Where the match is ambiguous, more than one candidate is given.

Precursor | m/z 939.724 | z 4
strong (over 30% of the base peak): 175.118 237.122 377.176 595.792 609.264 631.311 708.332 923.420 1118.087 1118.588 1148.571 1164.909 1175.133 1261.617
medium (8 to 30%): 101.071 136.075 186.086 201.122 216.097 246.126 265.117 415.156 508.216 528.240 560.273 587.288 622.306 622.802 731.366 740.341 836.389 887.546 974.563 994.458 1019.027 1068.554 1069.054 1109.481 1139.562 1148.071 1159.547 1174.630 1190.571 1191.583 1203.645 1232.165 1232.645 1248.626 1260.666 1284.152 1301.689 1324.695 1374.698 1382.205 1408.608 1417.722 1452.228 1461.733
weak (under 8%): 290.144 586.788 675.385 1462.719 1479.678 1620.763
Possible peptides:
  TYSTERPVNAAAISPLLDHVVIGGGQDASQVTMSDR (confidence 0.99)
Formula: C159H259N47O56S; Backbone bonds with an ion: 20 of 35; Source protein: Eukaryotic translation initiation factor 3 subunit I (AXG93_4022s1010, A0A176VZ51); Position in protein: 228-263; Protein's organism: Marchantia polymorpha; Observed mass: 3754.867 Da; Order not fixed by the main ion series: T1-Y2, S3-A10, P15-H19, G23-Q26
Fragment matches:
mz,ion
101.07,immonium Q
136.08,immonium Y
175.12,y1
186.09,int. NA
201.12,int. IS
216.10,int. SQ
237.12,a2
265.12,b2
290.14,y2
377.18,y3
508.22,y4
560.27,b10 2+
586.79,b11-H2O 2+
595.79,b11 2+
609.26,y5
622.31,b12-H2O 2+
622.80,b12-NH3 2+
631.31,b12 2+
708.33,y6
731.37,b14 2+
836.39,y7
923.42,y8
994.46,y9
1019.03,b19 2+
1068.55,b20 2+
1069.05,b20 2+ isotope
1109.48,y10
1118.09,b21 2+
1118.59,b21 2+ isotope
1139.56,y22-NH3 2+
1148.07,y22 2+
1148.57,y22 2+ isotope
1174.63,b22 2+
1175.13,b22 2+ isotope
1190.57,b11
1191.58,y23 2+
1261.62,b12
1374.70,b13
1408.61,y14
1452.23,b29-NH3 2+
1461.73,b14
1620.76,y16

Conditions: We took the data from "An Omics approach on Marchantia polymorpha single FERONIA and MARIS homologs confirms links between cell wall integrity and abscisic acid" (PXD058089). The sample under study is from Marchantia polymorpha. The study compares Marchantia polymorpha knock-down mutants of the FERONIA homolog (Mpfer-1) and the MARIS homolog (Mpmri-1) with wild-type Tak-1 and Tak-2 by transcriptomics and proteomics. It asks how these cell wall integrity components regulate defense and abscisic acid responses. The protease here was trypsin. Fragmentation was carried out by HCD, with Q Exactive Plus as the instrument.